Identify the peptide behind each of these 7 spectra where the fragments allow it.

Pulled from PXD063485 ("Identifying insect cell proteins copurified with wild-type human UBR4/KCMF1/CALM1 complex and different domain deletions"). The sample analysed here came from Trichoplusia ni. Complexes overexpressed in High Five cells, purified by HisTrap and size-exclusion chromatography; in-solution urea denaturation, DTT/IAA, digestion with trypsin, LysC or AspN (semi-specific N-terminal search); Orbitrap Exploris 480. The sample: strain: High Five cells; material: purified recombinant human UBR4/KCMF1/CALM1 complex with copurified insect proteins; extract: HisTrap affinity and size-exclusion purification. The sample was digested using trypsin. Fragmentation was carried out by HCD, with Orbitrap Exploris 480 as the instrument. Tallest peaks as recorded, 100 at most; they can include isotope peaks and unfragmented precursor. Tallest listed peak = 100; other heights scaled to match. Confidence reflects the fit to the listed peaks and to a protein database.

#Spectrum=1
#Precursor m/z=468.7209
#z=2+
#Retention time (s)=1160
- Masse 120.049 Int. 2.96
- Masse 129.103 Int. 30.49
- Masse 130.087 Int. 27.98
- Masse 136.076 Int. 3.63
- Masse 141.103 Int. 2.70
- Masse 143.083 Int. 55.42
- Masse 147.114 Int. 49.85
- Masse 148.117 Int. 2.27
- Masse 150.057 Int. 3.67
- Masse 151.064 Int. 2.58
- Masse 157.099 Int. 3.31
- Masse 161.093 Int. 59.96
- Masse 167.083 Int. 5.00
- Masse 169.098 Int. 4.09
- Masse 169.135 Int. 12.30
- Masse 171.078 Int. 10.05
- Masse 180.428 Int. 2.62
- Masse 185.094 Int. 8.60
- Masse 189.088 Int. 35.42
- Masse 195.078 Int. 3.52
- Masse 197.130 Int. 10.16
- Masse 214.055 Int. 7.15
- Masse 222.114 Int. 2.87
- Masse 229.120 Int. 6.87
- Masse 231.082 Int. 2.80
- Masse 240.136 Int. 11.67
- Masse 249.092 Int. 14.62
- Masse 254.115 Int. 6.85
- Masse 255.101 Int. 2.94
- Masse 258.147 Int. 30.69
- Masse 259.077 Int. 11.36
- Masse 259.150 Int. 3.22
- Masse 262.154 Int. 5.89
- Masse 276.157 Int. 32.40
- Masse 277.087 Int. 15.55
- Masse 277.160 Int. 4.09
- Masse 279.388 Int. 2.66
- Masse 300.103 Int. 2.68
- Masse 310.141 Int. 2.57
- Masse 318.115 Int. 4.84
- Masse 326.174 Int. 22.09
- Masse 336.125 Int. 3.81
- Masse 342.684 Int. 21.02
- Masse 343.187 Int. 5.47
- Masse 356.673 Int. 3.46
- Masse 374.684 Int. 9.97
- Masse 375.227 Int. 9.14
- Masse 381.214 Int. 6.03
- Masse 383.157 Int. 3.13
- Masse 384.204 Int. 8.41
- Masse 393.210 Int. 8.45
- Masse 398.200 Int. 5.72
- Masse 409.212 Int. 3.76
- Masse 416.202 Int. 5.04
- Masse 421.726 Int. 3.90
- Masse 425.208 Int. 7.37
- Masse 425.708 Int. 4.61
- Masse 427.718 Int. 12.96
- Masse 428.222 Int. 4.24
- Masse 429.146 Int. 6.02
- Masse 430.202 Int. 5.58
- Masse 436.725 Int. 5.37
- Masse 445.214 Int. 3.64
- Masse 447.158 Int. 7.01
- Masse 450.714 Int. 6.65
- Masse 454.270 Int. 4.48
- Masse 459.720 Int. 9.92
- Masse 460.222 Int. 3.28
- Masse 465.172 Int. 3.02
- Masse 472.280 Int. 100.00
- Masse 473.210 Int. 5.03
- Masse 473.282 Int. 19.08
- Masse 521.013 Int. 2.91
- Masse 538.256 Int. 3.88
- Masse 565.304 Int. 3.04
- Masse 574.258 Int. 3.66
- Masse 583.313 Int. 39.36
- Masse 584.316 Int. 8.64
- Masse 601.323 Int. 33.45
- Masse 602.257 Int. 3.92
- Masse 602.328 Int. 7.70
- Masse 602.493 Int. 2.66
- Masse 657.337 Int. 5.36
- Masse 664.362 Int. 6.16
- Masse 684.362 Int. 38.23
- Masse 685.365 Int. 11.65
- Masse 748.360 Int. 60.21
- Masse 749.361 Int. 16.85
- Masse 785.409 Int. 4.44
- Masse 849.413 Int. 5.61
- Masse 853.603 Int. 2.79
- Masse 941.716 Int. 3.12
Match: STM(ox)EPVEK - 0.99
Elemental formula: C38H65N9O16S
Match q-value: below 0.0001
Fragment ions:
y4+: 472.280
y6+: 748.360
a2+: 161.093
y1+: 147.114
y5-H2O+: 583.313
y6-CH4SO+: 684.362
b2+: 189.088
y5+: 601.323
y2+: 276.157
y2-H2O+: 258.147
y1-H2O+: 129.103
y1-NH3+: 130.087
internal EPV: 326.174
y6-CH4SO++: 342.684
y4+ iso1: 473.282
y6+ iso1: 749.361
internal M(ox)E: 277.087
internal TM(ox): 249.092
internal PV-CO: 169.135
y6-CH4SO+ iso1: 685.365
internal M(ox)E-H2O: 259.077
internal PV: 197.130
b2-H2O+: 171.078
y6++: 374.684
p-H2O++: 459.720
y3+: 375.227
y5-H2O+ iso1: 584.316
y7-CH4SO++: 393.210
y5+ iso1: 602.328
y7++: 425.208
b4-H2O+: 447.158
internal VE: 229.120
y7+: 849.413
y6-CH4SO++ iso1: 343.187
p-CH4SO++: 436.725
y7-H2O++: 416.202
internal M(ox)EPV: 473.210
b3-H2O+: 318.115
y7++ iso1: 425.708
y4-H2O+: 454.270
y7-CH4SO+: 785.409
y2+ iso1: 277.160
b3+: 336.125
p-H2O++ iso1: 460.222
y2-H2O+ iso1: 259.150
b4+: 465.172
internal TM(ox)-H2O: 231.082
y1+ iso1: 148.117

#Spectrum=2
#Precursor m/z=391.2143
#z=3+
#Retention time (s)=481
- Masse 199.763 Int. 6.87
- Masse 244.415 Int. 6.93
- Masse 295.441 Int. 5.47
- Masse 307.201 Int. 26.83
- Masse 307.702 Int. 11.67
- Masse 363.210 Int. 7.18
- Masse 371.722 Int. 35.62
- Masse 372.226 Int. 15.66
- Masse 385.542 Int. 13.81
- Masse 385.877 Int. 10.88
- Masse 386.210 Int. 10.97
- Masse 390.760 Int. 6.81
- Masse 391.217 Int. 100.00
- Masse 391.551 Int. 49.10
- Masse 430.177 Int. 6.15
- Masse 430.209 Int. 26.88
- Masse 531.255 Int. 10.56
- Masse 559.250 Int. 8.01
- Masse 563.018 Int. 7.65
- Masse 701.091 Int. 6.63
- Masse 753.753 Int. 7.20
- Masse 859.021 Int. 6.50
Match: RASDEGRKPR - 0.60
Fragment ions:
p+++: 391.217
p+++ iso1: 391.551
y6++: 371.722
b4+: 430.209
y5++: 307.201
y6++ iso1: 372.226
p-NH3+++: 385.542
y5++ iso1: 307.702
p-NH3+++ iso2: 386.210
p-NH3+++ iso1: 385.877
a5+: 531.255
b5+: 559.250
y6-NH3++: 363.210

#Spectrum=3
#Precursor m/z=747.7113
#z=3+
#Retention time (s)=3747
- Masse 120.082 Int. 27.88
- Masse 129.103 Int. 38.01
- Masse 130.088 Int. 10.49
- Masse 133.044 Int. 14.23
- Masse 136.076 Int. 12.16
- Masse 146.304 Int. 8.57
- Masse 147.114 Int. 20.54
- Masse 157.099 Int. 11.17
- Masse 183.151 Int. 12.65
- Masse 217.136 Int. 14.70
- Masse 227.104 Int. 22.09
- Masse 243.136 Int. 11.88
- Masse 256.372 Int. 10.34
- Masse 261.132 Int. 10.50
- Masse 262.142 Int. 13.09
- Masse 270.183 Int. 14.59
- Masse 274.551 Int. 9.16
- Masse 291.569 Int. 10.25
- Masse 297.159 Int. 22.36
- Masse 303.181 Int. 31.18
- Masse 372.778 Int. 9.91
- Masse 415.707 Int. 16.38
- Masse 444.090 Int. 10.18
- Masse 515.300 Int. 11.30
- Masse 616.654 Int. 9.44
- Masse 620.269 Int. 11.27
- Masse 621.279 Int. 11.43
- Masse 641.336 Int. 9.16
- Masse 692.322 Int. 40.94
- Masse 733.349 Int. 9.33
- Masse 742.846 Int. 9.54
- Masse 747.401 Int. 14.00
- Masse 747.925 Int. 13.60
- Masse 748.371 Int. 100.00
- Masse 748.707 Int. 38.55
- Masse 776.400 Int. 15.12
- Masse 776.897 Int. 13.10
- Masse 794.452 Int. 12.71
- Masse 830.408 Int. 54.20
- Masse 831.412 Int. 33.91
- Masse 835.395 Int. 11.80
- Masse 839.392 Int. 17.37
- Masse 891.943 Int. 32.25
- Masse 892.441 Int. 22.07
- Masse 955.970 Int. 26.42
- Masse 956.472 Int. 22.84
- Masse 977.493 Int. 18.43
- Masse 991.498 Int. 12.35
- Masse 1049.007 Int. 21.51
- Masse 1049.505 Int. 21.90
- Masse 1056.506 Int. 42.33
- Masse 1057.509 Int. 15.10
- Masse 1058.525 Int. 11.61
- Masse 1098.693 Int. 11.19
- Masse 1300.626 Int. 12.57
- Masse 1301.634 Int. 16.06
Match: GVLEPAQVFPFPEPLSDDQR - 0.90
Elemental formula: C102H153N25O32
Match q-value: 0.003
From protein: Very long-chain specific acyl-CoA dehydrogenase, mitochondrial (LOC113500974, A0A7E5WBC8)
Location: 64-83
Protein's organism: Trichoplusia ni
Fragment ions:
y7+: 830.408
y9+: 1056.506
a2+: 129.103
y7+ iso1: 831.412
y2+: 303.181
immonium F: 120.082
internal PAQ: 297.159
y7++: 415.707
y11+ iso1: 1301.634
y9+ iso1: 1057.509
b3+: 270.183
b8+: 794.452
y11+: 1300.626
y5+: 620.269
b2+: 157.099
y6+: 733.349

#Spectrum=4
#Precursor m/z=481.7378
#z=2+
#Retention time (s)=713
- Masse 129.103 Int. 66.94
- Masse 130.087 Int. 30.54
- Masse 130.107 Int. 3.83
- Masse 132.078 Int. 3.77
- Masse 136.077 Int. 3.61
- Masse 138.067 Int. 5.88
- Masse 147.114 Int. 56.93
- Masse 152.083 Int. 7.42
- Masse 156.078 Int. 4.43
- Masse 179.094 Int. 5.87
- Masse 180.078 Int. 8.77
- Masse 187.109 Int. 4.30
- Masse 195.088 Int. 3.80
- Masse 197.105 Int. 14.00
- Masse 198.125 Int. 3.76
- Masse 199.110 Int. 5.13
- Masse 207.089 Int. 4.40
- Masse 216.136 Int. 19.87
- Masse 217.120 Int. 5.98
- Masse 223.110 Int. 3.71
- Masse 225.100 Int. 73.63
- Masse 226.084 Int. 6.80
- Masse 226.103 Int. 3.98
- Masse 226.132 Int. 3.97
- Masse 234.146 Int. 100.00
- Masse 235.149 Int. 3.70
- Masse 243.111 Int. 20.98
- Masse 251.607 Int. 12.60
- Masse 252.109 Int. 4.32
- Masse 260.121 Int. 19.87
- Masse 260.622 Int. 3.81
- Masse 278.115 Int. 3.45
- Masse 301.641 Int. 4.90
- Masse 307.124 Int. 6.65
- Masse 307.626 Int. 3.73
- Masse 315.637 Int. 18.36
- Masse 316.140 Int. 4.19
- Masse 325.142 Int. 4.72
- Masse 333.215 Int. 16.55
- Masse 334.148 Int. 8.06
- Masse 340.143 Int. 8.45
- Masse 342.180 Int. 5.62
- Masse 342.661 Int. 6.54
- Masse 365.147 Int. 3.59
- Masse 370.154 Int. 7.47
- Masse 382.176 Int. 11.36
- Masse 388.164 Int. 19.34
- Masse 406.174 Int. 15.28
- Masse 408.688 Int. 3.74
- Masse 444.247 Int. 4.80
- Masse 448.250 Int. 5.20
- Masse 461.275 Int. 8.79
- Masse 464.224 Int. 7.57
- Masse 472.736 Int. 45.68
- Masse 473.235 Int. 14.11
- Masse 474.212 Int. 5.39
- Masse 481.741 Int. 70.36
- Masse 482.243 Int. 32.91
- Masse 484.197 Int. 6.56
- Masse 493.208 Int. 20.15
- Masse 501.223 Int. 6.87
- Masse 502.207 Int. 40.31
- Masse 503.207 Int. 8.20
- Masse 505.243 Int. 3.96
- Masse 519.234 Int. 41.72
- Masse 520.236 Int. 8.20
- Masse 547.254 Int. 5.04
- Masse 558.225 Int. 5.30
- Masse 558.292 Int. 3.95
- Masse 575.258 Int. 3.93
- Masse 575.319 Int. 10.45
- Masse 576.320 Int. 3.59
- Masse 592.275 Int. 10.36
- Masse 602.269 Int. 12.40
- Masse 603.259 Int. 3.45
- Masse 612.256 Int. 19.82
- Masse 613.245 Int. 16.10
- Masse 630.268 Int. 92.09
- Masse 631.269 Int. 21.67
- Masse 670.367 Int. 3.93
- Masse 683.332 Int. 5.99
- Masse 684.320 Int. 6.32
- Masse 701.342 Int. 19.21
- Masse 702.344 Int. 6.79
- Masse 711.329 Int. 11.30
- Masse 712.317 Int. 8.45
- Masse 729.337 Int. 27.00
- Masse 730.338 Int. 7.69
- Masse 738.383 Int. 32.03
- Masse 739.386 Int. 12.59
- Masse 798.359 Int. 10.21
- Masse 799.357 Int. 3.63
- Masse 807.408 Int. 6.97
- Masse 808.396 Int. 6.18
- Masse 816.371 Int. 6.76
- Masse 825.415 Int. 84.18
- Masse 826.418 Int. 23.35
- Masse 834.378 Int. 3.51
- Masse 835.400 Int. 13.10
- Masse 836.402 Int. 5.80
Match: HSYNQVSK - 0.99
Elemental formula: C41H63N13O14
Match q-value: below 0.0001
From protein: BRCA2-interacting transcriptional repressor EMSY (LOC113493186, A0A7E5VEX5)
Location: 243-250
Protein's organism: Trichoplusia ni
Fragment ions:
y2+: 234.146
b5+: 630.268
y7+: 825.415
b2+: 225.100
p++: 481.741
y1-H2O+: 129.103
y1+: 147.114
p-H2O++: 472.736
b4+: 502.207
p++ iso1: 482.243
y6+: 738.383
y1-NH3+: 130.087
b6+: 729.337
y7+ iso1: 826.418
b5+ iso1: 631.269
internal NQ: 243.111
internal SYNQ: 493.208
y2-H2O+: 216.136
b5-H2O+: 612.256
b3+: 388.164
a6+: 701.342
b5++: 315.637
y3+: 333.215
b5-NH3+: 613.245
internal YNQ: 406.174
p-H2O++ iso1: 473.235
a2+: 197.105
b4++: 251.607
y6+ iso1: 739.386
a5+: 602.269
b6-H2O+: 711.329
y5+: 575.319
b7-H2O+: 798.359
y4+: 461.275
b4+ iso1: 503.207
b6+ iso1: 730.338
b3-H2O+: 370.154
y7-H2O+: 807.408
a6+ iso1: 702.344
b7+: 816.371
b5-NH3++: 307.124
b4-H2O+: 484.197
y7-NH3+: 808.396
y2-NH3+: 217.120
internal NQV: 342.180
a4+: 474.212
y4-NH3+: 444.247
b2-H2O+: 207.089
b4++ iso1: 252.109
internal VS: 187.109
b5++ iso1: 316.140
b2+ iso1: 226.103
internal YNQV: 505.243
y5-NH3+: 558.292
y1-H2O+ iso1: 130.107
b7++: 408.688
b5-NH3++ iso1: 307.626
y2+ iso1: 235.149
b7-H2O+ iso1: 799.357
immonium Y: 136.077
y5+ iso1: 576.320
internal SYN: 365.147
internal YN: 278.115

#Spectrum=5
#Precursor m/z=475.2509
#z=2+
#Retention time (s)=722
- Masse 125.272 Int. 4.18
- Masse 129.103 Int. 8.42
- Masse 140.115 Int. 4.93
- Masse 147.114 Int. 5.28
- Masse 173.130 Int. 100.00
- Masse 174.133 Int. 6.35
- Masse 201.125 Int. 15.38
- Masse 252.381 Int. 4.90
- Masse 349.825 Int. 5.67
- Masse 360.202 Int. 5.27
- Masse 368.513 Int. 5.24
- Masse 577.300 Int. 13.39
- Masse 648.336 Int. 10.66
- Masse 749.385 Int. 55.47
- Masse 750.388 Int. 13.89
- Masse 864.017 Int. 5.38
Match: TVTANSAASK - 0.90
Elemental formula: C38H68N12O16
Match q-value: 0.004
From protein: E3 ubiquitin-protein ligase (LOC113507692, A0A7E5WZW1)
Location: 587-596
Protein's organism: Trichoplusia ni
Fragment ions:
a2+: 173.130
y8+: 749.385
b2+: 201.125
y8+ iso1: 750.388
y6+: 577.300
y7+: 648.336
y1-H2O+: 129.103
a2+ iso1: 174.133
y1+: 147.114

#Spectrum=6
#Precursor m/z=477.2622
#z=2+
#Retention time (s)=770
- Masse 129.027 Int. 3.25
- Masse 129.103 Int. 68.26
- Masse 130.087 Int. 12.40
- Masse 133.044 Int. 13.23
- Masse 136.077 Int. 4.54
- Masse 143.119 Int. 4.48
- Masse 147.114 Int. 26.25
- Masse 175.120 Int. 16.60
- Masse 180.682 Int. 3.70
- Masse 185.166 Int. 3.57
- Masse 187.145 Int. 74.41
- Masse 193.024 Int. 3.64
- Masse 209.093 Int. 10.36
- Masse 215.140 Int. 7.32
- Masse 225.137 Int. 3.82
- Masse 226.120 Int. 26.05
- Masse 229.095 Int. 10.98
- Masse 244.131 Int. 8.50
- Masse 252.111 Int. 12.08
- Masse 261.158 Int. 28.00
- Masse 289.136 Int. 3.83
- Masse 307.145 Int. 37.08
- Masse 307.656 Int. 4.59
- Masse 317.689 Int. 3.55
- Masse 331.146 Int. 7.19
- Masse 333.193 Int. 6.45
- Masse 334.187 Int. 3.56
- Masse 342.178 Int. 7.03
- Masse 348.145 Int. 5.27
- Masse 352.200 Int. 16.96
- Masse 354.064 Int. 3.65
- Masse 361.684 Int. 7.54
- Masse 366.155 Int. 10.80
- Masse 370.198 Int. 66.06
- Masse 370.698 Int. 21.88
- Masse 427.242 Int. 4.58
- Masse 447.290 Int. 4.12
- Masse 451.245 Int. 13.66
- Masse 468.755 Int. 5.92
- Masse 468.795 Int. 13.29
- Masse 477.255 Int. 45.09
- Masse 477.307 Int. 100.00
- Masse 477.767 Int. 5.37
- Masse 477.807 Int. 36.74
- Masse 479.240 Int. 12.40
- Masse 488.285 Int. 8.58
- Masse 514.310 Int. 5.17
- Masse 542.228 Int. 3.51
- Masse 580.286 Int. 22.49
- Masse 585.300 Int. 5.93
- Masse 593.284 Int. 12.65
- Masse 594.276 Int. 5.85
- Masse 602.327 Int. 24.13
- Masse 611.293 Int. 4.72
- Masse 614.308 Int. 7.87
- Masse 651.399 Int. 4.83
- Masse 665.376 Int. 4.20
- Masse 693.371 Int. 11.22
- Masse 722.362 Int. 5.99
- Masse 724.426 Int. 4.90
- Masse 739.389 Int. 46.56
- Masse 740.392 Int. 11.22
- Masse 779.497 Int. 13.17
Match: TLHNNINK - 0.99
Elemental formula: C40H68N14O13
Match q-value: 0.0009
From protein: Zinc finger SWIM domain-containing protein 8-like (LOC113500792, A0A7E5WA18)
Location: 127-134
Protein's organism: Trichoplusia ni
Fragment ions:
a2+: 187.145
y1-H2O+: 129.103
y6++: 370.198
y6+: 739.389
y2+: 261.158
y1+: 147.114
y5+: 602.327
b5+: 580.286
y6++ iso1: 370.698
b3+: 352.200
y1-NH3+: 130.087
internal LHNN: 479.240
internal HN: 252.111
b6+: 693.371
y6+ iso1: 740.392
internal NN: 229.095
internal HNN: 366.155
y4+: 488.285
y2-NH3+: 244.131
y6-NH3++: 361.684
b2+: 215.140
internal NNI: 342.178
y6-NH3+: 722.362
y5-NH3+: 585.300
p-NH3++: 468.755
a6+: 665.376
b3-H2O+: 334.187

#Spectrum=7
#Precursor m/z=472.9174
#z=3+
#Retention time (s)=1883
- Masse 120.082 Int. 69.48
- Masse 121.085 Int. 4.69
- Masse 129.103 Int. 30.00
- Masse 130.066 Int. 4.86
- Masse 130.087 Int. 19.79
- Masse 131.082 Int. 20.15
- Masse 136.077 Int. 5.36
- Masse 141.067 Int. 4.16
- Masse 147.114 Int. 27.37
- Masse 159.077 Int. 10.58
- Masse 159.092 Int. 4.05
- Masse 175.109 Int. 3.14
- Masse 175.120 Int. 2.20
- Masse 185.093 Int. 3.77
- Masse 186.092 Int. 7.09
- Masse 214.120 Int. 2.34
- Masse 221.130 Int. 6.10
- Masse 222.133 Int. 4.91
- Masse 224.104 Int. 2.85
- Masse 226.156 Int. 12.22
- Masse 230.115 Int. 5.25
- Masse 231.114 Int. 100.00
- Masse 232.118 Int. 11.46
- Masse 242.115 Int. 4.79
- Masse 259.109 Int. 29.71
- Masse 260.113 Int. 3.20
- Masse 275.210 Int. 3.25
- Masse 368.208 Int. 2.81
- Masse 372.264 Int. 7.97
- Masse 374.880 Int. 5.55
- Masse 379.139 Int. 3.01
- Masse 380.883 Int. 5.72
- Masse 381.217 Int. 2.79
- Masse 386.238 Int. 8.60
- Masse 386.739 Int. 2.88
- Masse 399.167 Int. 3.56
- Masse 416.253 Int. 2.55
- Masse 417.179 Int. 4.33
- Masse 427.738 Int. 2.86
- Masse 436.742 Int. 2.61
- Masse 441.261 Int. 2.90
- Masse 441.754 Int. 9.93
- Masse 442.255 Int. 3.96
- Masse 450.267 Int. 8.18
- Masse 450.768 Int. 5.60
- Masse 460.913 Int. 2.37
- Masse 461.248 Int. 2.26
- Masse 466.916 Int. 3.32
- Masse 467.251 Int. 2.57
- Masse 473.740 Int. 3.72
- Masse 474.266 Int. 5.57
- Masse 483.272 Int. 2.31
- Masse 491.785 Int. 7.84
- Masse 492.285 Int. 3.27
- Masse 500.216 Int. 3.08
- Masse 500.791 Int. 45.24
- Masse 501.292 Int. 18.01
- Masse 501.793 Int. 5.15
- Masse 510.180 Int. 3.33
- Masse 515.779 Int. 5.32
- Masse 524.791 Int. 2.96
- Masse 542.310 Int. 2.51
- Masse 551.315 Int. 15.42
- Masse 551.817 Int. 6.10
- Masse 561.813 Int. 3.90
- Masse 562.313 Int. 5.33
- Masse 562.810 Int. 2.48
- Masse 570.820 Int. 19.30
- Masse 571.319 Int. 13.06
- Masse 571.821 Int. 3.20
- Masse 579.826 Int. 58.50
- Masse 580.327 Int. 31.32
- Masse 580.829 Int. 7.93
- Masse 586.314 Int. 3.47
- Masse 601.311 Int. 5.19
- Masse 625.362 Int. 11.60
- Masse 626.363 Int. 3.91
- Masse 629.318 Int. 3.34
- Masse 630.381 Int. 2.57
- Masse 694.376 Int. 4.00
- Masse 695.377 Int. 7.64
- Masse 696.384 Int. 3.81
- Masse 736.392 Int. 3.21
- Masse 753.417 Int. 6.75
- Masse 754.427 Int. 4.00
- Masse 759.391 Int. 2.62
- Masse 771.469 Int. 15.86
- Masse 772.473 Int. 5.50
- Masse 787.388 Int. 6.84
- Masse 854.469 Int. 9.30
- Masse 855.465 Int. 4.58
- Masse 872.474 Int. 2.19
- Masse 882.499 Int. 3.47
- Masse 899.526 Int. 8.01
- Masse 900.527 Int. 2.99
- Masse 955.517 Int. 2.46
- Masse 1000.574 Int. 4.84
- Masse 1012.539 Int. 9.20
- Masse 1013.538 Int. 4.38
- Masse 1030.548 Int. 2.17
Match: (pyro)-QFGTTQGRWPKK - 0.99
Elemental formula: C65H97N19O17
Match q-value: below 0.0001
From protein: Large ribosomal subunit protein uL22 (LOC113503318, A0A7E5WJV7)
Location: 75-86
Protein's organism: Trichoplusia ni
Fragment ions:
a2+: 231.114
immonium F: 120.082
y10++: 579.826
y8++: 500.791
y10++ iso1: 580.327
y1-H2O+: 129.103
b2+: 259.109
y1+: 147.114
internal GT-CO: 131.082
y1-NH3+: 130.087
y10-H2O++: 570.820
y8++ iso1: 501.292
y6+: 771.469
y9++: 551.315
y10-H2O++ iso1: 571.319
internal PK: 226.156
a2+ iso1: 232.118
internal GT: 159.077
y7-NH3++: 441.754
y6++: 386.238
y7++: 450.267
y7+: 899.526
y3+: 372.264
y10++ iso2: 580.829
y8-H2O++: 491.785
y9++ iso1: 551.817
y7++ iso1: 450.768
y6+ iso1: 772.473
internal TQ: 230.115
y8++ iso2: 501.793
y8+: 1000.574
immonium F iso1: 121.085
b4+: 417.179
internal GT-H2O: 141.067
immonium W: 159.092
y7-NH3++ iso1: 442.255
b4-H2O+: 399.167
y7-NH3+: 882.499
p-H2O+++: 466.916
y8-H2O++ iso1: 492.285
y2+: 275.210
b2+ iso1: 260.113
y10-H2O++ iso2: 571.821
b5-H2O+: 500.216
y7+ iso1: 900.527
y6++ iso1: 386.739
p-H2O+++ iso1: 467.251
y9-H2O++: 542.310